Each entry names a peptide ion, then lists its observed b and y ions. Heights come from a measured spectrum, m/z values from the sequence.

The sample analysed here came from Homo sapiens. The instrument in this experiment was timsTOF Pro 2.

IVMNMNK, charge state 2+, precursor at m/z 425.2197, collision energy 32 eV
213.16 999 b2
261.16 771 y2
392.20 806 y3
458.24 421 b4
506.24 438 y4
637.28 789 y5
736.35 79 y6

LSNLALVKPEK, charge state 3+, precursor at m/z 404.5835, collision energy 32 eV
276.16 593 y2
315.17 796 b3
357.23 736 y6^2
373.21 999 y3
392.75 616 y7^2
501.30 90 y4
600.37 481 y5
713.46 353 y6
784.49 195 y7

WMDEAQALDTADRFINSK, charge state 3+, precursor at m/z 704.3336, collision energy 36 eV
318.13 349 b2
348.19 426 y3
433.15 441 b3
526.28 643 y9^2
583.79 403 y10^2
608.34 256 y5
633.23 170 b5
640.34 743 y11^2
675.85 743 y12^2
739.88 488 y13^2
764.44 519 y6
775.40 349 y14^2
839.92 449 y15^2
879.47 194 y7
897.44 999 y16^2
950.51 449 y8
962.96 751 y17^2
1051.55 434 y9
1166.58 558 y10
1279.66 217 y11
1350.70 318 y12
1478.76 209 y13
1549.80 70 y14

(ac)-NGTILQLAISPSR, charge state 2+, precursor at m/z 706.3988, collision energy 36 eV
315.13 122 b3
428.21 677 b4
966.56 644 b9
984.58 999 y9
1097.67 466 y10
1150.65 266 b11

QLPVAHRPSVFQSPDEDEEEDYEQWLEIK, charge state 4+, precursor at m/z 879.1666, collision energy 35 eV
260.20 624 y2
389.24 545 y3
502.32 681 y4
646.37 465 b6
688.40 806 y5
772.92 693 b14^2
802.47 363 b7
805.86 534 y12^2
816.46 681 y6
894.96 999 b16^2
945.50 443 y7
952.47 443 b17^2
1016.99 534 b18^2
1108.57 670 y8
1146.03 818 b20^2
1203.55 477 b21^2
1223.59 250 y9
1352.64 590 y10
1413.63 670 b24^2

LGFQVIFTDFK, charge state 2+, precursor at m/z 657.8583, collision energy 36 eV
294.18 304 y2
318.18 325 b3
446.24 284 b4
510.26 233 y4
545.31 238 b5
657.32 228 y5
658.39 314 b6
770.41 294 y6
869.48 999 y7
997.54 390 y8
1144.60 289 y9
1201.63 254 y10

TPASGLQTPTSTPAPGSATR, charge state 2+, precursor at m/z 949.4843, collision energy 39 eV
276.17 831 y2
414.20 692 b5
588.31 435 y6
655.34 415 b7
659.35 346 y7
756.39 999 b8
756.40 99 y8
857.45 228 y9
944.48 712 y10
1045.53 406 y11
1142.57 406 b12
1142.58 702 y12
1243.63 396 y13
1371.69 218 y14

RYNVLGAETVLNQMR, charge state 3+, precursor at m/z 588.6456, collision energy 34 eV
267.15 843 b4^2
434.21 609 b3
434.22 336 y3
533.28 578 b4
548.26 640 y4
646.37 359 b5
661.35 999 y5
703.39 578 b6
760.41 546 y6
774.43 70 b7
861.46 273 y7
903.47 406 b8
990.50 554 y8
1004.52 336 b9
1103.58 336 b10
1118.56 78 y10

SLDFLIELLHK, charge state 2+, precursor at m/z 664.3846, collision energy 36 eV
284.17 490 y2
316.15 999 b3
397.26 444 y3
463.22 301 b4
510.34 204 y4
576.30 236 b5
639.38 153 y5
752.47 592 y6
818.43 190 b7
865.55 833 y7
931.51 291 b8
1012.62 550 y8
1127.65 472 y9

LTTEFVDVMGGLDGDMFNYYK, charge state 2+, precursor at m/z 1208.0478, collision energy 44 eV
310.18 960 y2
445.23 891 b4
473.24 539 y3
587.28 999 y4
592.30 470 b5
691.37 793 b6
734.35 558 y5
806.39 186 b7
865.39 607 y6
905.46 783 b8
1036.50 920 b9
1037.44 215 y8
1152.47 215 y9
1322.57 548 y11
1378.66 196 b13
1379.59 264 y12

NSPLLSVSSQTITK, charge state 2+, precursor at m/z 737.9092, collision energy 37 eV
299.14 569 b3
361.24 650 y3
412.22 796 b4
462.29 747 y4
525.30 983 b5
590.35 276 y5
677.38 187 y6
764.41 999 y7
798.44 658 b8
863.48 309 y8
950.52 528 y9
1063.60 641 y10
1176.68 244 y11
1273.74 528 y12

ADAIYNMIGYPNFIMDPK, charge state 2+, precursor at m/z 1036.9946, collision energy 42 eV
244.17 999 y2
258.11 650 b3
371.19 745 b4
534.26 436 b5
603.32 539 y5
648.30 365 b6
779.34 262 b7
892.42 87 b8
961.48 182 y8
1112.51 270 b10
1124.54 373 y9
1181.57 349 y10
1294.65 222 y11
1470.67 278 b13
1539.73 341 y13

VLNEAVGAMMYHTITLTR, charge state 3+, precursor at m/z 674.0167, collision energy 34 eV
456.25 362 b4
502.78 451 y8^2
568.30 990 y9^2
603.38 451 y5
633.82 637 y10^2
697.85 575 y12^2
704.43 999 y6
747.38 539 y13^2
782.90 699 y14^2
841.49 274 y7
847.42 504 y15^2
1004.55 327 y8
1135.59 88 y9
1266.63 663 y10
1337.67 336 y11
1394.69 195 y12